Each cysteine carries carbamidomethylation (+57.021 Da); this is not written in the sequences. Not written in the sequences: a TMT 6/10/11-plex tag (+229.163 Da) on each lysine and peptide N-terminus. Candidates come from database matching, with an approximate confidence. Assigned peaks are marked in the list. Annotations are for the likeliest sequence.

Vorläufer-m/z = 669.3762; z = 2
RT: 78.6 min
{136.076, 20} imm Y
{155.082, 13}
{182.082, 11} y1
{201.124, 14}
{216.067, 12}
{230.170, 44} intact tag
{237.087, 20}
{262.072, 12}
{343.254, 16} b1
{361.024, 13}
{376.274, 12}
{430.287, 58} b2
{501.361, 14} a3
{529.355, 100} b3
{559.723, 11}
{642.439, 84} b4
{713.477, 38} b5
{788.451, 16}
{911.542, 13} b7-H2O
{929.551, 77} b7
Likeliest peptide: LSVIATDINY
Posterior probability: 99%
Mods: only the fixed ones; Molecular formula: C58[13C]4H101N12[15N]O19; Monoisotopic mass: 1336.7441 Da; Backbone bonds with an ion: 7 of 9; Protein's organism: Danio rerio; Precursor neutral mass: 1336.738 Da; Residues the ladder does not order: T6-D7, I8-N9

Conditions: Organism: Danio rerio. Experimental condition: material: liver; time: 21 days exposure. Proteins were proteolysed with trypsin. Analysis was carried out on Q Exactive.